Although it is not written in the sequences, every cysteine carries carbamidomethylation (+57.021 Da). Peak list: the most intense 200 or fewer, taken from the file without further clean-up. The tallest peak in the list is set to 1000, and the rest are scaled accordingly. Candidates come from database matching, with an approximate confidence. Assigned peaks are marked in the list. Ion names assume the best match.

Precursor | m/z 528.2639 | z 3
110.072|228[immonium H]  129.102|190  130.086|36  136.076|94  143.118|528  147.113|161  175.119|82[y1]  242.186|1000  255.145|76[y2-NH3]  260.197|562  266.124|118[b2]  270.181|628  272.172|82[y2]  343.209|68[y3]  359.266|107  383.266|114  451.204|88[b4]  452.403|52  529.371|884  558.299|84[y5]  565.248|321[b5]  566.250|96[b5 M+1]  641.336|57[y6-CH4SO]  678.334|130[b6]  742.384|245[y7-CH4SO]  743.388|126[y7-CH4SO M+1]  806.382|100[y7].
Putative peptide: HQGQNLVTM(ox)NTAPR
Confidence: 0.99
Modifications: oxidation on M9
Chemical formula: C64H107N23O22S
Calculated monoisotopic mass: 1581.7682 Da
Mass error: +1.1 ppm
Bonds covered: 9 of 13
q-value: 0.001
From protein: Amine oxidase (G6PC1, F7DLT3)
Observed mass: 1581.770 Da
Residues the ladder does not order: H1-Q2, G3-Q4, T8-M9, N10-T11

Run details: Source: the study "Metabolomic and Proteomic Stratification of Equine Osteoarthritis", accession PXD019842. The sample comes from Equus caballus. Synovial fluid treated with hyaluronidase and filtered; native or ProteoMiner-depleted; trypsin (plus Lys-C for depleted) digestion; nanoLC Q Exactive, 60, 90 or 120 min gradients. The sample: material: synovial fluid; extract: native (no depletion). The protein sample was treated with trypsin for digestion. What were the spectra measured on? Q Exactive.